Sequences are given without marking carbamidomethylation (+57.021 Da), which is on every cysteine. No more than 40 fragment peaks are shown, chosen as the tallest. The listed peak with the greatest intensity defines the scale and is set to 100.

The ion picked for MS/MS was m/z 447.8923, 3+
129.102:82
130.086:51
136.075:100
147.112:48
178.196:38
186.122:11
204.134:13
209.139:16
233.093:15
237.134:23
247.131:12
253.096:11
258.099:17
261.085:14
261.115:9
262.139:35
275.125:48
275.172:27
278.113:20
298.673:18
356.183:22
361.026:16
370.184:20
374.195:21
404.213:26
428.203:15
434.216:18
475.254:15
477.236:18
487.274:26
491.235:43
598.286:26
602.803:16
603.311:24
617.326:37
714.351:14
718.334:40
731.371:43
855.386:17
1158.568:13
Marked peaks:
mz,ion
147.112,y1
262.139,y2
475.254,y4
603.311,y5
718.334,y6
855.386,y7
428.203,y7++
602.803,y10++
275.125,b2
374.195,b3
487.274,b4
370.184,b6++
434.216,b7++
491.235,b8++
598.286,b10++
129.102,y1-H2O
130.086,y1-NH3
356.183,b3-H2O
247.131,a2
209.139,HV-CO internal
237.134,HV internal
Assignment: HHVLHDQNVDK
Estimated probability: 99%
Modified residues: none
Calculated monoisotopic mass: 1340.6585 Da
Error: -2.6 ppm
Matched intensity: 57%
Backbone bonds with an ion: 10 of 10
From protein: 2-oxoglutarate dehydrogenase complex component E1 (OGDH, Q02218)
Residues: 687-697
Organism: Homo sapiens
Observed mass: 1340.655 Da
Order not shown by the fragments: none

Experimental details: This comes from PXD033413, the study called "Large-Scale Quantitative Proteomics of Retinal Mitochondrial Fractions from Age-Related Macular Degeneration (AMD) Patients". Taxonomy: Homo sapiens. Sample details: material: retinal pigment epithelium, organelle-enriched fraction; clinical group: no AMD (Minnesota Grading System stage 1). The digestion used trypsin. Recorded on Orbitrap Fusion Lumos.